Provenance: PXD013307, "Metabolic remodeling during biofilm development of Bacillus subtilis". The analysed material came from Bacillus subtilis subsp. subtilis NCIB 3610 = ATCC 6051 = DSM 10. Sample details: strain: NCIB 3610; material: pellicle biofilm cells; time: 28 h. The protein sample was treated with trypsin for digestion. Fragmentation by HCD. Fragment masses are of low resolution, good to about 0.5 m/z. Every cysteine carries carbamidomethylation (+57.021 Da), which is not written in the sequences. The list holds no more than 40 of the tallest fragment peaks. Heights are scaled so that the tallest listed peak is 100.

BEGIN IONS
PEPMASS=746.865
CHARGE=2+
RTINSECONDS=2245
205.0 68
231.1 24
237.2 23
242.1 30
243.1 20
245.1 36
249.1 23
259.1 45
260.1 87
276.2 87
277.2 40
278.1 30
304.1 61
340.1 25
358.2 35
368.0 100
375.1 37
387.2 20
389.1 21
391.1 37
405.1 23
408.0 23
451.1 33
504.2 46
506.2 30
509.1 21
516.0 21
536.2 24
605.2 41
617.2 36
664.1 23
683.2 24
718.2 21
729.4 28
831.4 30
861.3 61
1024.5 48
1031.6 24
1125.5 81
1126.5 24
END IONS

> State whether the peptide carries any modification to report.
Affirmative: oxidation on M1.

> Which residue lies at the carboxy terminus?
K, lysine.

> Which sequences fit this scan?
M[Oxidation]ENASILIVDDEK - almost certain

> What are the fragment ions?
249.1 = a2; 259.1 = b2-H2O or y2-NH3; 276.2 = y2; 391.1 = y3 or b3; 506.2 = y4; 605.2 = y5; 831.4 = y7; 1031.6 = y9

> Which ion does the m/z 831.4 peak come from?
m/z 831.4, ion y7, the last 7 residues (LIVDDEK), charge 1+.

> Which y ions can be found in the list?
y2, y4, y5, y7 and y9.